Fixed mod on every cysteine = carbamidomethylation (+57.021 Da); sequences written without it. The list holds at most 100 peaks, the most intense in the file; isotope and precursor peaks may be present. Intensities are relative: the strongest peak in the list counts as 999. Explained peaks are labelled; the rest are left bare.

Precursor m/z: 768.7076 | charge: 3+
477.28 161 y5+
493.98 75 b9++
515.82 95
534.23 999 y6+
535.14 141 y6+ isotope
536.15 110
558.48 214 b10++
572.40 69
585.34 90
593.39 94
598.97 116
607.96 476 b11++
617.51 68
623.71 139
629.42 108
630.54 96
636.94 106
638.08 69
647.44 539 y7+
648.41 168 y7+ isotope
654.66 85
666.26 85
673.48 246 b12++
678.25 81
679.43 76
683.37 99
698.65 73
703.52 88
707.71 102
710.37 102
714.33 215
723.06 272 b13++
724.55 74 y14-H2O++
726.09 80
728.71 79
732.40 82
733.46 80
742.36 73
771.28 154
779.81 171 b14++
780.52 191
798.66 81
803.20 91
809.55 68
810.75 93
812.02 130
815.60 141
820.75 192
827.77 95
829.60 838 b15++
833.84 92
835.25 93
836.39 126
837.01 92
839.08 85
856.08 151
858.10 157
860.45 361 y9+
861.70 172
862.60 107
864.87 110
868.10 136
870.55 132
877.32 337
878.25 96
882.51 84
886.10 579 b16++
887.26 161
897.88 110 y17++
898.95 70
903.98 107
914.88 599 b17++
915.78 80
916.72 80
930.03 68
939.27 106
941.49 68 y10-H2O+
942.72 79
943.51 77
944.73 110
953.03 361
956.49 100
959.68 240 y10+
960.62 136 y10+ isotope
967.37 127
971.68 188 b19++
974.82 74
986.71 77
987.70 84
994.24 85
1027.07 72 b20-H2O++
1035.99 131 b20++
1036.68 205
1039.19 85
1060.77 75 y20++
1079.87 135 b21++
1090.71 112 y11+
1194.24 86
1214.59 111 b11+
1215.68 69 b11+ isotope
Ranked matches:
1. ALGMHETVM(+15.99)EVMVNVLGGGESK (90%)
2. ALGM(+15.99)HETVMEVMVNVLGGGESK (10%)
These differ only in where the modification sits.
Modifications: oxidation on M9
Elemental formula: C96H162N26O33S3
Calculated mass: 2303.0960 Da
Mass error: +2.2 ppm
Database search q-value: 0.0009
Observed mass: 2303.101 Da

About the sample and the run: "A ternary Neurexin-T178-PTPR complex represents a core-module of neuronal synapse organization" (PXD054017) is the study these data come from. The study's record names Mus musculus and Rattus norvegicus. Proteolysis was carried out with trypsin. The fragment scans are low resolution (about ±0.5 m/z).